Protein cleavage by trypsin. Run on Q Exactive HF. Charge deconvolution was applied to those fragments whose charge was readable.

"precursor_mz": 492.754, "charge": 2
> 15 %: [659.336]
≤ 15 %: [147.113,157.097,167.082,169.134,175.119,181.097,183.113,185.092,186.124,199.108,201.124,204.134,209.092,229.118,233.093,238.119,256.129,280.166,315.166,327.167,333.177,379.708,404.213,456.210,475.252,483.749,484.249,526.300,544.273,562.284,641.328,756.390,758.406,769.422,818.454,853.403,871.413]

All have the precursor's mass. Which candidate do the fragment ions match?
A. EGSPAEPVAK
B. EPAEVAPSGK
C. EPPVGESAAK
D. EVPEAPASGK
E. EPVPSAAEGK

E fits best. Matched b and y ions by option: 1 for A, 4 for B, 4 for C, 5 for D and 9 for E.

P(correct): 0.99
Marked peaks: y7 at 659.336, y6 at 562.284, b2-H2O at 209.092, y2 at 204.134, y5 at 475.252, y8 at 758.406, int PSAAE at 456.210, y4 at 404.213, int PSAA at 327.167, y7-H2O at 641.328, y3 at 333.177, y1 at 147.113, int PS at 185.092, int PSA-H2O at 238.119, int PSA at 256.129, a2 at 199.108, parent-H2O++ at 483.749, y8++ at 379.708, int PS-CO at 157.097, int PS-H2O at 167.082, y3-H2O at 315.166, y6-H2O at 544.273, y2-H2O at 186.124